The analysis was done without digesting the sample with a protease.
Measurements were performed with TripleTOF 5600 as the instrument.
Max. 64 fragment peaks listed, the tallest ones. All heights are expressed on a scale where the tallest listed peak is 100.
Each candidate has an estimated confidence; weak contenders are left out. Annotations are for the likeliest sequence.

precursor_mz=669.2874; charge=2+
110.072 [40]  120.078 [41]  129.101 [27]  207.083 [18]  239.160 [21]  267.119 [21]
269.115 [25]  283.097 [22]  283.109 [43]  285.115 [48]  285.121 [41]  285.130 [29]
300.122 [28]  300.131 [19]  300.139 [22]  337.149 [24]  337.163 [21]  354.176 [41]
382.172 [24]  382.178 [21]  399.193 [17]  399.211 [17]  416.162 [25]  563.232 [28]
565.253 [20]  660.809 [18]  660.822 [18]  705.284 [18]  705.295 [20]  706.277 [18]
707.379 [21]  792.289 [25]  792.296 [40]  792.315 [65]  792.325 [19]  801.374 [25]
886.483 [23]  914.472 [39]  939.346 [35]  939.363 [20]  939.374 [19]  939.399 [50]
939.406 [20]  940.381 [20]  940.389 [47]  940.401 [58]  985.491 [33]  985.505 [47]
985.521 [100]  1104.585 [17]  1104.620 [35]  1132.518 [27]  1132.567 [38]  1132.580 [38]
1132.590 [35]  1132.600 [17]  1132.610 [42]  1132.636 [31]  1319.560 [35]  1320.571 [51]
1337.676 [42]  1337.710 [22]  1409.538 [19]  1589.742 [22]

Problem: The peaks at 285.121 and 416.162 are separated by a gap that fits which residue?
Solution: Difference 131.041, in line with methionine (M) (residue mass 131.040).

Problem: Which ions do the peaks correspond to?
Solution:
mz,ion
285.12,y2 +HE
416.16,y3 +M
792.30,y7
939.37,y8 +F
300.13,b3 +QGN
283.11,b3-NH3
382.17,b4-NH3
110.07,Imm-H
940.38,y8 13C

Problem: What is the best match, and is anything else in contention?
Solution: QGNVFSCSVMHE, 99%

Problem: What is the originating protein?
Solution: Immunoglobulin gamma-1 heavy chain (P0DOX5), residues 421 to 432 (not unique: other genes encoding it, 2).